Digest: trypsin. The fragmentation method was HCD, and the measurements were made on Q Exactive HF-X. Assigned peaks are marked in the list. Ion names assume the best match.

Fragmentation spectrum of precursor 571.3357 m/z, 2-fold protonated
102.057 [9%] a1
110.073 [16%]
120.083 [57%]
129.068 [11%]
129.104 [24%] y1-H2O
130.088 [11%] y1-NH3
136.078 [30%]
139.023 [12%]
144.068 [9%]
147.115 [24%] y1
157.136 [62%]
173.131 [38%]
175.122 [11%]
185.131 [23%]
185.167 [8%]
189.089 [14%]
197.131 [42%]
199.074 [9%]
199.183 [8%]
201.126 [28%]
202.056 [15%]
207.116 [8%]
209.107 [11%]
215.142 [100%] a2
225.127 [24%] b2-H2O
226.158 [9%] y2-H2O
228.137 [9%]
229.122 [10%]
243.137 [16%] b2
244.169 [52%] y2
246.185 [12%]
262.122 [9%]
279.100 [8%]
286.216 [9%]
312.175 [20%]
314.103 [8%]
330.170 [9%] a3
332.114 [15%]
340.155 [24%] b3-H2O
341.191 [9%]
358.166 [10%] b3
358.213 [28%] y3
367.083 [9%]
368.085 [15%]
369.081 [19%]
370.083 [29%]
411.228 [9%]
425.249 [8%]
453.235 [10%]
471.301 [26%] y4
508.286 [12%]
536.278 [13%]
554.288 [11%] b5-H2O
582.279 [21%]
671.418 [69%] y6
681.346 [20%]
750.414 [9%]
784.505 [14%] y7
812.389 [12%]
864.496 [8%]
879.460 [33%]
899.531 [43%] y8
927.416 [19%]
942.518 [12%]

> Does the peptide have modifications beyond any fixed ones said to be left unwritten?
No, none to report.

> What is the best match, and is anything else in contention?
EIDLTVLNPK
Match confidence: very high, 99%
Likely also present: DTDMVEMFR [z=2] - y1 175.122, b3 332.114, y3 453.235, y4 582.279, y5 681.346, y6 812.389, y7 927.416